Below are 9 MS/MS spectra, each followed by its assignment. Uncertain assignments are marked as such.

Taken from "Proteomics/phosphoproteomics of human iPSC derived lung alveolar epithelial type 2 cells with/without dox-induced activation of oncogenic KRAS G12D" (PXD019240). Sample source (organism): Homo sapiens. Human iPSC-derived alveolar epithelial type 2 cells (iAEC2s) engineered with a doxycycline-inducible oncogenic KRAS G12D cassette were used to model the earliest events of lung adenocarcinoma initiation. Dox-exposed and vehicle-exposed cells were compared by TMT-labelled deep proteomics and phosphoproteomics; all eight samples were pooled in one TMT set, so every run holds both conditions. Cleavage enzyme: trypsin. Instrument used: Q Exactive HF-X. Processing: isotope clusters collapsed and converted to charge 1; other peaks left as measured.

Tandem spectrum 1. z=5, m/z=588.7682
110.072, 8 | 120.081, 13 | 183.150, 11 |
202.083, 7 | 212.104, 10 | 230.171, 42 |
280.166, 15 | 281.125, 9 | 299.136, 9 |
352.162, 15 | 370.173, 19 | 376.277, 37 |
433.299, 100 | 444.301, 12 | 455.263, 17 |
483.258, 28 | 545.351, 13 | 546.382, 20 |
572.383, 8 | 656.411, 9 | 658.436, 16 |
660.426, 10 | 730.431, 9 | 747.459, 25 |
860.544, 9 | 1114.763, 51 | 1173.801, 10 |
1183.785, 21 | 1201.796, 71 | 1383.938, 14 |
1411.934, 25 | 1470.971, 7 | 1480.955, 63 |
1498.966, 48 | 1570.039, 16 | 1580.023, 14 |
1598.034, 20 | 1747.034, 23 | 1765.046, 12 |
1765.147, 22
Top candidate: [+229.1629]-TITLVK[+229.1629]SPISVPGGSALISNLGK[+229.1629] (99%)
Monoisotopic mass: 2938.8039 Da | Bond coverage: 14 of 22 | Residues the ladder does not order: T1-I2, V5-K6, P8-I9, P12-L17
What each peak is: 202.083: int. SN; 212.104: int. PGG; 230.171: intact tag; 299.136: int. PGGS; 370.173: int. PGGSA; 376.277: y1; 433.299: y2; 444.301: b2; 483.258: int. PGGSAL; 545.351: b3; 546.382: y3; 658.436: b4; 660.426: y4; 730.431: y5-NH3; 747.459: y5; 860.544: y6; 1114.763: b6; 1173.801: a7; 1183.785: b7-H2O; 1201.796: b7; 1383.938: a9; 1411.934: b9; 1470.971: a10; 1480.955: b10-H2O; 1498.966: b10; 1570.039: a11; 1580.023: b11-H2O; 1598.034: b11

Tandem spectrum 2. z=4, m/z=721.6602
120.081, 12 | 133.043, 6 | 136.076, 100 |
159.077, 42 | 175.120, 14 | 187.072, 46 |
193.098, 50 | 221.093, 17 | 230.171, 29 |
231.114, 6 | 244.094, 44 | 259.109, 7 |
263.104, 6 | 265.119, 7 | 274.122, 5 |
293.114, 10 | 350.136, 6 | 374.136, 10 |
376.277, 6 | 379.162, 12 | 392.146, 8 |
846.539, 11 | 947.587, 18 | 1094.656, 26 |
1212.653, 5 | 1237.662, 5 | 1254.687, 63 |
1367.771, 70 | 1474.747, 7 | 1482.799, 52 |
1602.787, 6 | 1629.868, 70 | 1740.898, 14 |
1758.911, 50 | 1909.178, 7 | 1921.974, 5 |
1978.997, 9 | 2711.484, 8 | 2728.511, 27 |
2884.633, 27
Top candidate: [+229.1629]-ASLMNDDFEK[+229.1629]IK[+229.1629]NWQK[+229.1629] (60%)
What each peak is: 120.081: imm. F; 230.171: intact tag; 376.277: y1; 1254.687: b15²⁺

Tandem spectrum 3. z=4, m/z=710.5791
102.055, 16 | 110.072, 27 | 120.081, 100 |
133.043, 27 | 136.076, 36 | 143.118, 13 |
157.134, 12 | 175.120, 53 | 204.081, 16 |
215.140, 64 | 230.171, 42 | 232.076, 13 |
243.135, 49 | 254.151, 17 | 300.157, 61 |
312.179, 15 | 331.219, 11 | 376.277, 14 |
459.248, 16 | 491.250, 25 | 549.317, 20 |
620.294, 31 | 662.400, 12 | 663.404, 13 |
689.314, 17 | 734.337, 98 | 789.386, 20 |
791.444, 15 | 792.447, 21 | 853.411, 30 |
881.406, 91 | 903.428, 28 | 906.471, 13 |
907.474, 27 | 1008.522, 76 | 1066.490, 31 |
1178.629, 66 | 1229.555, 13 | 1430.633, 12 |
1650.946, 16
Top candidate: [+229.1629]-TC[+57.0215]ENFLALC[+57.0215]ASNYYNGC[+57.0215]IFHR (99%)
Monoisotopic mass: 2838.2879 Da | Bond coverage: 13 of 20 | Residues the ladder does not order: L6-A10, S11-N12, G16-I18
What each peak is: 102.055: imm. E; 110.072: imm. H; 120.081: imm. F; 133.043: imm. C(cam); 136.076: imm. Y; 175.120: y1; 204.081: int. C[+57.0215]A-CO; 230.171: intact tag; 232.076: int. C[+57.0215]A; 312.179: y2; 331.219: b1; 459.248: y3; 491.250: b2; 620.294: b3; 734.337: b4; 789.386: y6; 853.411: a5; 881.406: b5; 903.428: y7; 1066.490: y8; 1229.555: y9; 1430.633: y11

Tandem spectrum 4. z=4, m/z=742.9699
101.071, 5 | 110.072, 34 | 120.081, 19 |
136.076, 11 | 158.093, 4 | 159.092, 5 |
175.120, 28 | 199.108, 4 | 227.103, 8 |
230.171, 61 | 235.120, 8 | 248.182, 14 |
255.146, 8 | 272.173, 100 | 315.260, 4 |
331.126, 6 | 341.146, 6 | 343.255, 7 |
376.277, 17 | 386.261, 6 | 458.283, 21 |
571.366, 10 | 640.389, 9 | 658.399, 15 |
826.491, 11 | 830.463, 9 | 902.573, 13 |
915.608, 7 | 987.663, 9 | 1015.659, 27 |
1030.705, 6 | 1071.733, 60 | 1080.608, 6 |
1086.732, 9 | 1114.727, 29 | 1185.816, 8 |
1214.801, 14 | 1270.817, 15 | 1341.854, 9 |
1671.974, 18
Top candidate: [+229.1629]-DK[+229.1629]VTLVVGASQDIIPQLK[+229.1629]K[+229.1629] (90%)
Monoisotopic mass: 2967.8508 Da | Bond coverage: 8 of 18 | Residues the ladder does not order: D1-T4, V7-G8, S10-D12, P15-K18
What each peak is: 101.071: imm. Q; 230.171: intact tag; 331.126: int. SQD; 376.277: y1; 902.573: b4; 987.663: a5; 1015.659: b5; 1071.733: y5; 1086.732: a6; 1114.727: b6; 1270.817: b8; 1341.854: b9; 1671.974: b12

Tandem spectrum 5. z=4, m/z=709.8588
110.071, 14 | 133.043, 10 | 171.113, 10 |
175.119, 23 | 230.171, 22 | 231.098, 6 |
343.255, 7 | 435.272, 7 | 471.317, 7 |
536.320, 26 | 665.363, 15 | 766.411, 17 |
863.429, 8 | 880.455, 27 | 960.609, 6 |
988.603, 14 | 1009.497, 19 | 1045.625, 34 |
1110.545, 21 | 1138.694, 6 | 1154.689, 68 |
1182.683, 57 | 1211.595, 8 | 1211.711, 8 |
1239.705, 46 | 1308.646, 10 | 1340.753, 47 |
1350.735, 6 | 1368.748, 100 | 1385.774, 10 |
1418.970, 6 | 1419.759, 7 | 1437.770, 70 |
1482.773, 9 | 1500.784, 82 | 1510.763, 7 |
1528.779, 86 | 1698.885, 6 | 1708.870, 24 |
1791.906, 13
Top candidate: [+229.1629]-LQC[+57.0215]K[+229.1629]GHGEC[+57.0215]PTTENTETFIR (99%)
Monoisotopic mass: 2835.4049 Da | Bond coverage: 17 of 19 | Residues the ladder does not order: C3-K4, F18-I19
What each peak is: 110.071: imm. H; 133.043: imm. C(cam); 175.119: y1; 230.171: intact tag; 231.098: int. TE; 343.255: b1; 435.272: y3; 471.317: b2; 536.320: y4; 665.363: y5; 766.411: y6; 863.429: y7-NH3; 880.455: y7; 960.609: a4; 988.603: b4; 1009.497: y8; 1045.625: b5; 1110.545: y9; 1154.689: a6; 1182.683: b6; 1211.595: y10; 1211.711: a7; 1239.705: b7; 1308.646: y11; 1340.753: a8; 1350.735: b8-H2O; 1368.748: b8; 1500.784: a9; 1510.763: b9-H2O; 1528.779: b9; 1708.870: b11-H2O

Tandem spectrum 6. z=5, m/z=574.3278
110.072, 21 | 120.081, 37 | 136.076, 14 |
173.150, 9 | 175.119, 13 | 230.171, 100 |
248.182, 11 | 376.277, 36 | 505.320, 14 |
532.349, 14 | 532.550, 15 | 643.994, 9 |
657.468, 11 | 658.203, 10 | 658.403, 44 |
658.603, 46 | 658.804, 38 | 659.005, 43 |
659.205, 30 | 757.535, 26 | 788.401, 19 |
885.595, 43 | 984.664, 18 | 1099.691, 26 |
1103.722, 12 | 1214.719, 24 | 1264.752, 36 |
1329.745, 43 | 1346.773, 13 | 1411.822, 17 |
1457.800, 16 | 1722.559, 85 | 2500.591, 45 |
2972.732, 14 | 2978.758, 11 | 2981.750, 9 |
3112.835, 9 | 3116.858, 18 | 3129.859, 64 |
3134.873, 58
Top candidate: [+229.1629]-K[+229.1629]AVQVDDDQFC[+57.0215]K[+229.1629]IQEK[+229.1629] (99%)
Monoisotopic mass: 2866.6034 Da | Bond coverage: 10 of 15 | Residues the ladder does not order: K1-V3, F10-C11, K12-Q14
What each peak is: 120.081: imm. F; 230.171: intact tag; 376.277: y1; 505.320: y2; 757.535: b3; 885.595: b4; 984.664: b5; 1099.691: b6; 1103.722: y5; 1214.719: b7; 1329.745: b8; 1457.800: b9

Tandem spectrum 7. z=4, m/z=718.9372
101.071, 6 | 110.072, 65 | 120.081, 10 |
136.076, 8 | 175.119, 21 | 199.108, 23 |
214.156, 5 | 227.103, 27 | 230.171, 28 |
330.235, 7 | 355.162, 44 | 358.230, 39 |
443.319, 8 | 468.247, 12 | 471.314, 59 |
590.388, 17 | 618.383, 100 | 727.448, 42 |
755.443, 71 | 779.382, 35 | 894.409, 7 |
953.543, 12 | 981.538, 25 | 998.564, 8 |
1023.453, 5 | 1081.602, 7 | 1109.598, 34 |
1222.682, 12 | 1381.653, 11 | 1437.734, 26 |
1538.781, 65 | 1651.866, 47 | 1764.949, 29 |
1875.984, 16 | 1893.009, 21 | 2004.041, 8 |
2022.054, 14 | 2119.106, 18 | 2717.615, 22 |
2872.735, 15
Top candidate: [+229.1629]-QVAGLQQEK[+229.1629]ESLQEK[+229.1629]LK[+229.1629] (60%)
What each peak is: 101.071: imm. Q; 230.171: intact tag; 330.235: a1; 358.230: b1; 2872.735: parent

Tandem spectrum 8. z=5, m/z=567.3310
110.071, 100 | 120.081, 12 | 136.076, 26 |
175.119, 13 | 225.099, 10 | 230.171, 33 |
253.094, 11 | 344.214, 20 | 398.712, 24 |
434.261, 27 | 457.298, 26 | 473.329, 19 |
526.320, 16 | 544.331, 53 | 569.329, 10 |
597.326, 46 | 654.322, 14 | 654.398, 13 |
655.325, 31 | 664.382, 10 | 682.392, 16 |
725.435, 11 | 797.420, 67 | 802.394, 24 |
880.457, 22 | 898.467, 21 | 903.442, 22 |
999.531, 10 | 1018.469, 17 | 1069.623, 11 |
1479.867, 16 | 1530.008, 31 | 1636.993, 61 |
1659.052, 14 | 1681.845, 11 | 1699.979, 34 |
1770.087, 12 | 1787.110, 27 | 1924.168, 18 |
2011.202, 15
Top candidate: [+229.1629]-GFYPQSHQEPVK[+229.1629]HRPLPK[+229.1629] (90%)
Monoisotopic mass: 2831.6167 Da | Bond coverage: 8 of 17 | Residues the ladder does not order: G1-F2, P4-Q5, P10-L16, P17-K18
What each peak is: 110.071: imm. H; 120.081: imm. F; 136.076: imm. Y; 230.171: intact tag; 434.261: b2; 473.329: y2; 569.329: a3; 597.326: b3; 1530.008: y9; 1659.052: y10; 1770.087: y11-NH3; 1787.110: y11; 1924.168: y12; 2011.202: y13

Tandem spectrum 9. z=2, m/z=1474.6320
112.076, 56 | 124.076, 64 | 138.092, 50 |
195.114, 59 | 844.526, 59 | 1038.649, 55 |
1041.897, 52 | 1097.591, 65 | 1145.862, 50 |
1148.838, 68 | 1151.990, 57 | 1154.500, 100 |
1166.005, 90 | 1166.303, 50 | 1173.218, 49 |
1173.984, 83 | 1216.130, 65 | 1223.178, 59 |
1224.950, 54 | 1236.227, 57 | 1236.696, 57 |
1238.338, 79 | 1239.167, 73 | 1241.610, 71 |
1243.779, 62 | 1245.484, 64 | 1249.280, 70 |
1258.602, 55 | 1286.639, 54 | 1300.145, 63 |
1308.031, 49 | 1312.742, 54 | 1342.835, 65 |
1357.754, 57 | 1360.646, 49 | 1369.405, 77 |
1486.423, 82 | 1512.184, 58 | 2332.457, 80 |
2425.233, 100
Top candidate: [+229.1629]-EELESISEDVQAMSNC[+57.0215]C[+57.0215]QDMTSR (60%)
What each peak is: 1360.646: b10